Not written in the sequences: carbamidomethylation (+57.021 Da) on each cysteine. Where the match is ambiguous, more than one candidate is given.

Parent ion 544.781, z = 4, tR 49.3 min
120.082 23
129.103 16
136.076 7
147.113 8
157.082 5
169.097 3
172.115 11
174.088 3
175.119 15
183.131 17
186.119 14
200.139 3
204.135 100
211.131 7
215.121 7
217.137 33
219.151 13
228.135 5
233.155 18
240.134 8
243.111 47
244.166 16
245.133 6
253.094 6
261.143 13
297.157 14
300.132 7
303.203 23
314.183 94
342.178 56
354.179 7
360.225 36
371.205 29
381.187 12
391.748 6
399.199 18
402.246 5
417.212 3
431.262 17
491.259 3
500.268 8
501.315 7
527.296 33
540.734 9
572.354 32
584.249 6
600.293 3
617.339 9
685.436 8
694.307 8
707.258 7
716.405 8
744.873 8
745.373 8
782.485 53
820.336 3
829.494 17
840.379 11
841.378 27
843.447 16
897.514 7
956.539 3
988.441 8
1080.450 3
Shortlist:
  INSPYIHAMDHDPIAVQVR - 0.99
Mods: none; Chemical formula: C96H150N28O28S; Monoisotopic mass: 2175.0895 Da; Explained intensity: 17%; Bond coverage: 9 of 18; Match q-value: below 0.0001; From protein: D-alanyl-D-alanine carboxypeptidase (BruAb1_2011, Q57AM1); Position in protein: 315-333; Species: Brucella abortus; Precursor neutral mass: 2175.095 Da; Order not fixed by the main ion series: I1-N2, S3-I6, H7-H11, Q17-V18
Peak labels: {"782.49": "y(7)", "572.35": "y(5)", "175.12": "y(1)", "297.16": "b(3)-H2O", "745.37": "y(13)++ M+1", "685.44": "y(6)", "744.87": "y(13)++", "136.08": "immonium Y", "897.51": "y(8)", "501.32": "y(4)", "391.75": "y(7)++", "228.14": "b(2)", "402.25": "y(3)", "200.14": "a(2)"}

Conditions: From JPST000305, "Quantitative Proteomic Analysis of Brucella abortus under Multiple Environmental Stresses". This sample is of Brucella abortus origin. The enzyme used for digestion was trypsin. Mass spectrometer used: Q Exactive.